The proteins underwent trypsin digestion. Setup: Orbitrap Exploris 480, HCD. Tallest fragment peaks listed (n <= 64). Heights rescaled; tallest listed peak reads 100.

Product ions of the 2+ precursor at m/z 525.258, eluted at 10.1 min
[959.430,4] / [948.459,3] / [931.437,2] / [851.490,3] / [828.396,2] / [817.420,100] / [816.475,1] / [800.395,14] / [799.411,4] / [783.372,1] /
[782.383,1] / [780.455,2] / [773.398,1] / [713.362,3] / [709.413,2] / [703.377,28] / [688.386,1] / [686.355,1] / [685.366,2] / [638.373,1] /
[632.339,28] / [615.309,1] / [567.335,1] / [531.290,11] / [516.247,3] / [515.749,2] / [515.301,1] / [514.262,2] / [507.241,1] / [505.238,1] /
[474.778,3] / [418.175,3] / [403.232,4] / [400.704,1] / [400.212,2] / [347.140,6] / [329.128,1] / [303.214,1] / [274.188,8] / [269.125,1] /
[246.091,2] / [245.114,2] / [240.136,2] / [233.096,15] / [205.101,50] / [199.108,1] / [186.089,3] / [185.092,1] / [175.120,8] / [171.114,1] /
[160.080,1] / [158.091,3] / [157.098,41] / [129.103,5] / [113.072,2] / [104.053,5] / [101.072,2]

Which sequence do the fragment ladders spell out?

The precursor has m/z 525.258 and charge 2+, which gives a neutral mass of 1048.501 Da.

y ions read from the C-terminal end; the starting point is water plus a proton (19.018):
y1 175.120: +156.102 = R
y2 274.188: +99.068 = V
y3 403.232: +129.044 = E
y4 531.290: +128.058 = Q
y5 632.339: +101.049 = T
y6 703.377: +71.038 = A
y7 817.420: +114.043 = N
y8 948.459: +131.039 = M
Intact peptide (MH+) less the final y ion: 101.05 = T

Reading from the N-terminal end, the b series starts at a proton (1.007):
b2 233.096: +232.089 = tentatively M + T, order unknown
b3 347.140: +114.044 = N
b4 418.175: +71.035 = A

It matches TMNATQEVR, which is 1048.497 Da by calculation.

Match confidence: secure
Peak labels: 101.072 (imm. Q) | 104.053 (imm. M) | 158.091 (y1-NH3) | 175.120 (y1) | 186.089 (int. NA) | 205.101 (a2) | 233.096 (b2) | 246.091 (int. MN) | 274.188 (y2) | 329.128 (b3-H2O) | 347.140 (b3) | 400.212 (y7-H2O++) | 400.704 (y7-NH3++) | 403.232 (y3) | 418.175 (b4) | 514.262 (y4-NH3) | 516.247 (parent-H2O++) | 531.290 (y4) | 615.309 (y5-NH3) | 632.339 (y5) | 685.366 (y6-H2O) | 686.355 (y6-NH3) | 703.377 (y6) | 799.411 (y7-H2O) | 800.395 (y7-NH3) | 817.420 (y7) | 931.437 (y8-NH3) | 948.459 (y8)
Likely interfering peptide: TPAAAAAHIAR (2+, m/z 525.30): 199.108 (b2) | 567.335 (y5) | 638.373 (y6) | 709.413 (y7) | 780.455 (y8) | 851.490 (y9)